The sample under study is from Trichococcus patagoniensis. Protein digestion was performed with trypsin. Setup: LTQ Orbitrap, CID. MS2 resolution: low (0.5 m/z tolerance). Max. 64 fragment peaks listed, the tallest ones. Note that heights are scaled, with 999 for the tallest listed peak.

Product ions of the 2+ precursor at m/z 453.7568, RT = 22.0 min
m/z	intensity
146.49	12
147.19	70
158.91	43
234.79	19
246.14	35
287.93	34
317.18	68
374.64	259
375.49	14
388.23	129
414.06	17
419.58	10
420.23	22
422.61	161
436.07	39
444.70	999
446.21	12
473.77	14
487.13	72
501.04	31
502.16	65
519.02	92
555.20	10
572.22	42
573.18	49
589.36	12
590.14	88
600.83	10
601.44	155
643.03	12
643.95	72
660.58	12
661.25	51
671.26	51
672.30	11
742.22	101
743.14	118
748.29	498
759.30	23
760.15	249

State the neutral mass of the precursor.
From (m/z − 1.00728) × 2 we get 905.499 Da.

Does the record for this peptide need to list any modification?
No reportable modification.

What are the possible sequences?
GTFNVAAVK
ID confidence: secure, 99%
Close rivals: nothing close

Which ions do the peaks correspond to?
147.19 is y1 +K, 246.14 is y2 +V, 317.18 is y3 +A, 388.23 is y4 +A, 487.13 is y5 +V, 601.44 is y6 +N, 748.29 is y7 +F, 374.64 is y7++, 158.91 is b2 +GT, 420.23 is b4 +FN, 519.02 is b5 +V, 590.14 is b6 +A, 661.25 is b7 +A, 760.15 is b8 +V, 287.93 is b3-H2O, 501.04 is b5-H2O, 502.16 is b5-NH3, 572.22 is b6-H2O, 573.18 is b6-NH3, 742.22 is b8-H2O, 743.14 is b8-NH3, 444.70 is prec-H2O++

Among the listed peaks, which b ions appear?
b2, b4, b5, b6, b7 and b8.

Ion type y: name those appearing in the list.
y1, y2, y3, y4, y5, y6 and y7.

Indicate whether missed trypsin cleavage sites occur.
None.

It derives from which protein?
Chaperonin GroEL (groEL, A0A2T5I8C0), residues 267 to 275.